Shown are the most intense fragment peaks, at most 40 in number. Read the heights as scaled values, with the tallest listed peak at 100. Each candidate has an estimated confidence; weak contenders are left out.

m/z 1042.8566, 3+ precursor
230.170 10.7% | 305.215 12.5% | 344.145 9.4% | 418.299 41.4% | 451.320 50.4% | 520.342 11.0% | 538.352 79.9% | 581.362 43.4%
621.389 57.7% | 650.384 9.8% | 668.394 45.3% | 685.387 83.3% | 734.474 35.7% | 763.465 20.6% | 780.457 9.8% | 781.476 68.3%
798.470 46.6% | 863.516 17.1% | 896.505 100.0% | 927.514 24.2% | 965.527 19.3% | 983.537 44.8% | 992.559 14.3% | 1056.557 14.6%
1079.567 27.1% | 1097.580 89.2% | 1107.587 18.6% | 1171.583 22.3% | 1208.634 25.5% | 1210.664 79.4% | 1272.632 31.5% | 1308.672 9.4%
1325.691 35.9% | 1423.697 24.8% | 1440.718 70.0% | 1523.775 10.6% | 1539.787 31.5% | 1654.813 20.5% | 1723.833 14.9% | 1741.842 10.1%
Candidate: (tmtpro)-LYSLDSNLDDVDSLTDEEIM(ox)SK(tmtpro), 0.99
Calculated mass: 3125.5459 Da; Explained intensity: 99%; Bonds covered: 21 of 21; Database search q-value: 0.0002; Protein match: Synaptotagmin-17 (Syt17, Q62807); Protein's organism: Rattus norvegicus; Observed mass: 3125.548 Da
Marked peaks: whole tag at 305.215, int. LDD at 344.145, b1 at 418.299, y1 at 451.320, y2-H2O at 520.342, y2 at 538.352, b2 at 581.362, y3-CH4SO at 621.389, b3-H2O at 650.384, b3 at 668.394, y3 at 685.387, y4-CH4SO at 734.474, b4-H2O at 763.465, y4-H2O at 780.457, b4 at 781.476, y4 at 798.470, y5-CH4SO at 863.516, b5 at 896.505, y5 at 927.514, b6-H2O at 965.527, b6 at 983.537, y6-CH4SO at 992.559, y6 at 1056.557, b7-H2O at 1079.567, b7 at 1097.580, y7-CH4SO at 1107.587, y7 at 1171.583, y8-CH4SO at 1208.634, b8 at 1210.664, y8 at 1272.632, b9-NH3 at 1308.672, b9 at 1325.691, b10-NH3 at 1423.697, b10 at 1440.718, y11-CH4SO at 1523.775, b11 at 1539.787, b12 at 1654.813, b13-H2O at 1723.833, b13 at 1741.842

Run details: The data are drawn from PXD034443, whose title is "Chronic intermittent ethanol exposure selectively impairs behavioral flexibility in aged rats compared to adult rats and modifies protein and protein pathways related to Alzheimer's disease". The biological material was derived from Rattus norvegicus. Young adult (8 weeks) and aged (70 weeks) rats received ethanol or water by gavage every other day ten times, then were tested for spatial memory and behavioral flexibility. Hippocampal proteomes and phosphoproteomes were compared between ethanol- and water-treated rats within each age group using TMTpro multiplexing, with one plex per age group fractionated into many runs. Experimental condition: material: hippocampus; time: young adult (8 weeks old at start); tmt mix: ethanol gavage and water gavage rats; fraction: 16. The protein sample was treated with trypsin for digestion. What were the spectra measured on? Q Exactive HF.